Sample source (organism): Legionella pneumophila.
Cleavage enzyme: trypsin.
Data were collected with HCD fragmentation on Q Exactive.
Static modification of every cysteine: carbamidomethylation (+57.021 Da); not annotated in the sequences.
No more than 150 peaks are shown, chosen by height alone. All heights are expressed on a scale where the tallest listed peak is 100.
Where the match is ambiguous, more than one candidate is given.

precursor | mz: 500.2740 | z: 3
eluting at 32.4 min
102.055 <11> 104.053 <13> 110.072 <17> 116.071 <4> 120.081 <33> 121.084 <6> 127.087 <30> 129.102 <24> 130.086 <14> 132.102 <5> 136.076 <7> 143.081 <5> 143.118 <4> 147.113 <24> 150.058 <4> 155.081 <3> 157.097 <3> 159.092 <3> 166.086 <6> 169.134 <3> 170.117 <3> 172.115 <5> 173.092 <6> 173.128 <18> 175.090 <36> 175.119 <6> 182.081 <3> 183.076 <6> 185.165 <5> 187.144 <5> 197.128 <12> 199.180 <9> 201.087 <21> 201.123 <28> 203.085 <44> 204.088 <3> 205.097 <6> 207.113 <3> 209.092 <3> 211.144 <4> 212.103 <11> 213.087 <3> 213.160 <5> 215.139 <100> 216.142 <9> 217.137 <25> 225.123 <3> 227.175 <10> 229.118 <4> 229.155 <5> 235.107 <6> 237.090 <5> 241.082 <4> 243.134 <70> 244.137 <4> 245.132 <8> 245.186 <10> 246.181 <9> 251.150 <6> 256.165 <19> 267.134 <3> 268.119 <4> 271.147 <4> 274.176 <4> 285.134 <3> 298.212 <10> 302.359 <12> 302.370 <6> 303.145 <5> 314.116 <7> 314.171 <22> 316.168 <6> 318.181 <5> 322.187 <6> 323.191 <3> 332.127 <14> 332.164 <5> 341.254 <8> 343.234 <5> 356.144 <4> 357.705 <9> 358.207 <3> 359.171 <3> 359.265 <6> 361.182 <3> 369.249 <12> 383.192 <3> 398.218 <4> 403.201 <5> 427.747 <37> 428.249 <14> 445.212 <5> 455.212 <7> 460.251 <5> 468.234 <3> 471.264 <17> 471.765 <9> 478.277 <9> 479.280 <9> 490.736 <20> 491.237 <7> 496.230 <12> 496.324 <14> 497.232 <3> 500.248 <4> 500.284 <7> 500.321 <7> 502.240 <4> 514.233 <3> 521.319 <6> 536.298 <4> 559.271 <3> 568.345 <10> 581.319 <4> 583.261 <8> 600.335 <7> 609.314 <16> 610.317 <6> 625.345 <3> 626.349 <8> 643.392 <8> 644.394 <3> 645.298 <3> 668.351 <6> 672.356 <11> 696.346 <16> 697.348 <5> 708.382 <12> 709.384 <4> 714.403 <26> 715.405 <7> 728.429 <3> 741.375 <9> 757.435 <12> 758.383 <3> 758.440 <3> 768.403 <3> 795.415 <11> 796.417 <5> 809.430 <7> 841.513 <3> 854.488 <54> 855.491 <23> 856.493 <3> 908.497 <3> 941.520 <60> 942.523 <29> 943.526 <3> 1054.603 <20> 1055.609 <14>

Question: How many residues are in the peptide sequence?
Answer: Residue count: 13.

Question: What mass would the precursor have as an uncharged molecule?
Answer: First m/z − 1.00728, then × 3: 1497.800 Da.

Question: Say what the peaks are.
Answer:
- 147.113: y1
- 246.181: y2
- 359.265: y3
- 496.324: y4
- 643.392: y5
- 757.435: y6
- 854.488: y7
- 427.747: y7++
- 941.520: y8
- 471.264: y8++
- 1054.603: y9
- 243.134: b2
- 314.171: b3
- 445.212: b4
- 129.102: y1-H2O
- 130.086: y1-NH3
- 229.155: y2-NH3
- 341.254: y3-H2O
- 225.123: b2-H2O
- 215.139: a2
- 173.092: EA-CO internal
- 173.128: IS-CO internal
- 175.090: AM-CO internal
- 183.076: EA-H2O internal
- 185.165: IV-CO internal
- 201.087: EA internal
- 201.123: IS internal
- 203.085: AM internal
- 212.103: PN internal
- 213.160: IV internal
- 217.137: MI-CO internal
- 245.132: MI internal
- 251.150: HI internal
- 285.134: FH internal
- 314.116: EAM-H2O internal
- 316.168: AMI internal
- 332.127: EAM internal
- 332.164: MIS internal
- 359.171: PNF internal
- 398.218: FHI internal
- 403.201: AMIS internal
- 496.230: PNFH internal
- 609.314: PNFHI internal
- 708.382: PNFHIV internal
- 102.055: Imm-E
- 104.053: Imm-M
- 110.072: Imm-H
- 120.081: Imm-F
- 121.084: Imm-F M+1
- 204.088: AM internal M+1
- 216.142: a2 M+1
- 244.137: b2 M+1
- 428.249: y7++ M+1
- 471.765: y8++ M+1
- 497.232: PNFH internal M+1
- 610.317: PNFHI internal M+1
- 644.394: y5 M+1
- 709.384: PNFHIV internal M+1
- 758.440: y6 M+1
- 855.491: y7 M+1
- 856.493: y7 M+2
- 942.523: y8 M+1
- 943.526: y8 M+2
- 1055.609: y9 M+1

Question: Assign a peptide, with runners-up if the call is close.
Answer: IEAMISPNFHIVK, 99%

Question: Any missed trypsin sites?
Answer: Missed cleavages: none.

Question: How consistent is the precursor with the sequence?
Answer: The computed m/z is 500.2744; the error is therefore -0.8 ppm.

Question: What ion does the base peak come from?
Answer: The identity of the m/z 215.139 peak is a2: the first 2 residues (IE), charge 1+, minus CO.

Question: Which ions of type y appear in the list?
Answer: y1, y2, y3, y4, y5, y6, y7, y8 and y9.